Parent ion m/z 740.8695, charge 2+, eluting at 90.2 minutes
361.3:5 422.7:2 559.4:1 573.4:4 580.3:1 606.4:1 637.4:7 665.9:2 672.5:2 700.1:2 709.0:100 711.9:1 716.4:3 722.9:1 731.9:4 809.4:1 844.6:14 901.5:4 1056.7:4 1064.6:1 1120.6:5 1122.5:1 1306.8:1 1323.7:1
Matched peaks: [(844.6, "b6"), (637.4, "y4"), (361.3, "y2"), (1120.6, "b8"), (731.9, "precursor-H2O(2+)"), (672.5, "b4"), (559.4, "b3")]
What it could be: {"[TMT6plex]-ESLLGDM[Oxidation]EWR": "99%"}
Explained intensity: 22% | Bond coverage: 4 of 9 | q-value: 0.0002 | Source protein: E3 ubiquitin-protein ligase RNF213 (RNF213, Q63HN8) | Position in protein: 955-964 | Measured neutral mass: 1479.724 Da | Stretches of unproven order: E1-L3, G5-D6, M7-E8, W9-R10

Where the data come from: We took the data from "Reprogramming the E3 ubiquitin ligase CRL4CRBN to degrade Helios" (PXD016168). Taxon: Homo sapiens. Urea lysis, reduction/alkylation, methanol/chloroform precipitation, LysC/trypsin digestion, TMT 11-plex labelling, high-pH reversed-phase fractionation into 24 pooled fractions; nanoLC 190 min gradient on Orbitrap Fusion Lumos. Conditions of this sample: run type: fraction series; strain: Jurkat; material: cells; health: T-cell acute lymphoblastic leukemia cell line; time: 4 hours; tmt channels: vehicle (DMSO) x3, ALV1 1 µM, ALV2 1 µM; fraction: 23. Digestion enzyme: trypsin. Instrument and fragmentation method: Orbitrap Fusion Lumos, CID. Fragment m/z values are accurate only to about 0.5.